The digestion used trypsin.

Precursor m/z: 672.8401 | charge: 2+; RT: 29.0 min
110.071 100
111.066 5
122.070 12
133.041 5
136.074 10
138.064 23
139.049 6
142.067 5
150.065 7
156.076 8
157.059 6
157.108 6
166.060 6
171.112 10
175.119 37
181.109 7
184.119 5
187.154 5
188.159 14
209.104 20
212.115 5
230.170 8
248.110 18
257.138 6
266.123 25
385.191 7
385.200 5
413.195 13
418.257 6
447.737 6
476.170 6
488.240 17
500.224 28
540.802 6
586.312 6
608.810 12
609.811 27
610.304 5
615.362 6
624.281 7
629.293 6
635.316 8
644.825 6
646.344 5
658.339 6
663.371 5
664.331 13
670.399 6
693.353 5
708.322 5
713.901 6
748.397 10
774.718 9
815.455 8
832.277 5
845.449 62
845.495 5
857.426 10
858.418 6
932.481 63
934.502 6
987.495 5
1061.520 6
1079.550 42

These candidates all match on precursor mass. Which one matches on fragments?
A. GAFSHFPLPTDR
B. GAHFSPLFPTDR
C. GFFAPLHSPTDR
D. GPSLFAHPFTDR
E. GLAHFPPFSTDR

Chosen: B (GAHFSPLFPTDR). Tally of matched b and y ions: 6 for A, 12 for B, 3 for C, 2 for D and 2 for E.

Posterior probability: 99%
Explained peaks: immonium H = 110.071; y1-H2O = 157.108; y1 = 175.119; internal AH-CO = 181.109; internal AH = 209.104; b3-H2O = 248.110; b3 = 266.123; a4 = 385.200; b4 = 413.195; y4 = 488.240; b5 = 500.224; y10++ = 608.810; y5 = 635.316; parent-NH3++ = 664.331; y6 = 748.397; y7 = 845.449; b8 = 857.426; y8 = 932.481; y9 = 1079.550